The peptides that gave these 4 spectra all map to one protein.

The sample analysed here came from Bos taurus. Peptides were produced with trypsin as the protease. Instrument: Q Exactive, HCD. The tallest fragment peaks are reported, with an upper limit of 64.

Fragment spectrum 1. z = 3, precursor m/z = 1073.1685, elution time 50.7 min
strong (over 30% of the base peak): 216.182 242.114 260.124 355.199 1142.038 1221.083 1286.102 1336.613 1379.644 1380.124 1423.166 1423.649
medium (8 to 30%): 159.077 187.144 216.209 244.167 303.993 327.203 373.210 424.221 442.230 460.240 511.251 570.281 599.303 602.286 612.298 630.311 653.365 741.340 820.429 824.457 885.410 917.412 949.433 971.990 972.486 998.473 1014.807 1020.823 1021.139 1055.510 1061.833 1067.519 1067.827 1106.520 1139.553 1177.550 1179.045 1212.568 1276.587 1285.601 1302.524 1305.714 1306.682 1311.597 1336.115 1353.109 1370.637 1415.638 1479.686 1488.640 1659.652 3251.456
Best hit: SATLSSTESAASEVQEEAKGN(deam)GEEPKPEEPK 95%
Fragment annotation: b28 2+ = 1423.166 | y24 2+ isotope = 1286.102 | b3 = 260.124 | y25 2+ isotope = 1336.613 | y26 2+ = 1379.644 | y23 2+ = 1221.083 | b3-H2O = 242.114 | b4-H2O = 355.199 | y21 2+ = 1142.038 | y24 2+ = 1285.601 | y7 = 824.457 | y22 2+ = 1177.550 | y10 = 1139.553 | y25 2+ = 1336.115 | y20 2+ = 1106.520 | y5 = 599.303 | b4 = 373.210 | y28 2+ = 1479.686 | y24-H2O 2+ = 1276.587 | b5 = 460.240 | y2 = 244.167 | y12 = 1311.597 | b10-H2O = 917.412 | b5-H2O = 442.230 | y26-H2O 2+ = 1370.637 | b2 = 159.077 | y10 2+ = 570.281 | b7-H2O = 630.311 | y18 2+ = 998.473 | y23-NH3 2+ = 1212.568

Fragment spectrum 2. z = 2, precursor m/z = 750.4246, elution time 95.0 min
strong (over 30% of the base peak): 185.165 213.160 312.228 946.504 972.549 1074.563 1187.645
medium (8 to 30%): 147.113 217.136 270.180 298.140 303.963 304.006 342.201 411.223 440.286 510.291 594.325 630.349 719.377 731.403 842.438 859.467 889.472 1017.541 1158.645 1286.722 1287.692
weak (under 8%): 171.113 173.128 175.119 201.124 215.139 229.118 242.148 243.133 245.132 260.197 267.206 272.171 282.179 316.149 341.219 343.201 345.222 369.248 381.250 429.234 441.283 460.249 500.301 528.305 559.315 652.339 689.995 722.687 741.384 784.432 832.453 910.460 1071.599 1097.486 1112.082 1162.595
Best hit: LVESVIQTAVDRLG 99%
Fragment annotation: b2 = 213.160 | a2 = 185.165 | y9 = 972.549 | y7 = 731.403 | y12 = 1287.692 | y8 = 859.467 | b5-H2O = 510.291 | y11 = 1158.645 | b4-H2O = 411.223 | y6 = 630.349 | int(VES-H2O) = 298.140 | b3 = 342.201 | y8-NH3 = 842.438 | y5 = 559.315 | b4 = 429.234 | int(VES) = 316.149 | b5 = 528.305 | y4 = 460.249 | int(VE-CO) = 201.124 | y3 = 345.222 | y10 = 1071.599 | int(VIQ) = 341.219 | y2-H2O = 171.113 | int(IQ) = 242.148 | int(VE) = 229.118

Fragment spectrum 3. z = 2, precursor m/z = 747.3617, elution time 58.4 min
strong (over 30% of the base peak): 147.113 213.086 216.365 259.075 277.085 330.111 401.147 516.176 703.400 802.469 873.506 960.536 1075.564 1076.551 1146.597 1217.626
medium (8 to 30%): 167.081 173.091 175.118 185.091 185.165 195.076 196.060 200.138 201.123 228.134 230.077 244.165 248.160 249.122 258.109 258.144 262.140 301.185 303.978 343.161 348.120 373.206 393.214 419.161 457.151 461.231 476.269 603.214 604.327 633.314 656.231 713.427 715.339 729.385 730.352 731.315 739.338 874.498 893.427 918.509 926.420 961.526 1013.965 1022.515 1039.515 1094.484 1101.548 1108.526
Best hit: EM(ox)AAN(deam)SAVVQDITK 99%
Fragment annotation: b3-H2O = 330.111 | y6 = 703.400 | b2-H2O = 259.075 | y9 = 960.536 | y10 = 1075.564 | y1 = 147.113 | y7 = 802.469 | y8 = 873.506 | y12 = 1217.626 | b5-H2O = 516.176 | b4-H2O = 401.147 | b2 = 277.085 | b2-CH4SO = 213.086 | y11 = 1146.597 | y2 = 248.160 | y4 = 476.269 | y5 = 604.327 | int(SAV) = 258.144 | b3 = 348.120 | int(VQ) = 228.134 | int(AAN(deam)) = 258.109 | int(VQ-CO) = 200.138 | b4 = 419.161 | int(VQD) = 343.161 | b6-H2O = 603.214

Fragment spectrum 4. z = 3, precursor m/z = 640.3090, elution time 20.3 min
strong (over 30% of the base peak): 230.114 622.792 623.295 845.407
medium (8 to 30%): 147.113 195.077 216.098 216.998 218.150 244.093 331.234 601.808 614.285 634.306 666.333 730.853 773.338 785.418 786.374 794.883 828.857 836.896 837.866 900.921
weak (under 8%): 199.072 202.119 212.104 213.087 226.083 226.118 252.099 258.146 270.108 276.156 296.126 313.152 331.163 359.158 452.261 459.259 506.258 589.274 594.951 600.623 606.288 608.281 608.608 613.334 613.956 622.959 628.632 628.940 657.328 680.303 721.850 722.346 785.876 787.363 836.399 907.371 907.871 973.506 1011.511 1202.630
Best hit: TQTQEETQNQERDLAK 99%
Fragment annotation: y14 2+ = 845.407 | b2 = 230.114 | y12 2+ = 730.853 | y13 2+ = 794.883 | y13-NH3 2+ = 786.374 | y11 2+ = 666.333 | precursor-H2O 3+ = 634.306 | y1 = 147.113 | y14-NH3 2+ = 836.896 | y10 2+ = 601.808 | y15-NH3 2+ = 900.921 | y3 = 331.234 | y2 = 218.150 | b2-NH3 = 213.087 | b2-H2O = 212.104 | y14-H2O 2+ = 836.399 | y13-H2O 2+ = 785.876 | b3 = 331.163 | y12-NH3 2+ = 722.346 | a2 = 202.119 | y12-H2O 2+ = 721.850 | b3-H2O = 313.152 | y8 = 973.506 | int(TQE) = 359.158 | y11-H2O 2+ = 657.328

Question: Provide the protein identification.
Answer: A-kinase anchoring protein 12 (AKAP12, A0A3Q1MSB2).